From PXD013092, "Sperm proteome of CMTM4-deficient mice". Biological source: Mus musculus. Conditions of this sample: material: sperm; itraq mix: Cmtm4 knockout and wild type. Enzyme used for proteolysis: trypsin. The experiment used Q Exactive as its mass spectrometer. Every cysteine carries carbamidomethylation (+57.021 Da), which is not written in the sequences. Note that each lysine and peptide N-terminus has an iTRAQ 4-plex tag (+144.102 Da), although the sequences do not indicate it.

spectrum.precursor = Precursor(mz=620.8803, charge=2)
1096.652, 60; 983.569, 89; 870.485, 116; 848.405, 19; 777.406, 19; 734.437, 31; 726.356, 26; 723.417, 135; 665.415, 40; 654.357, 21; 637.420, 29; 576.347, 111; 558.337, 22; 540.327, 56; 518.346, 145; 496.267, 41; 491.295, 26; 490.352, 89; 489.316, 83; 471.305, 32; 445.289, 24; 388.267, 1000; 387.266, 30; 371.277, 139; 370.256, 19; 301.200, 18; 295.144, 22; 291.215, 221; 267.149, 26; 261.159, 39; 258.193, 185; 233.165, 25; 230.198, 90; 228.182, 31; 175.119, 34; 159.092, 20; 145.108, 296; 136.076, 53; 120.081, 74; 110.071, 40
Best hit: ILFFSTPK [secure]
Modifications: only the fixed ones | Calculated mass: 1239.7471 Da | Explained intensity: 85% | Backbone bonds with an ion: 7 of 7
Peak assignments:
120.081  imm F
145.108  whole tag
230.198  a1
233.165  internal-LF-28
258.193  b1
261.159  internal-LF
267.149  internal-FF-28
291.215  y1
295.144  internal-FF
370.256  y2-18
371.277  b2
388.267  y2
471.305  y3-18
489.316  y3
490.352  a3
518.346  b3
558.337  y4-18
576.347  y4
637.420  a4
665.415  b4
723.417  y5
734.437  b5-18
870.485  y6
983.569  y7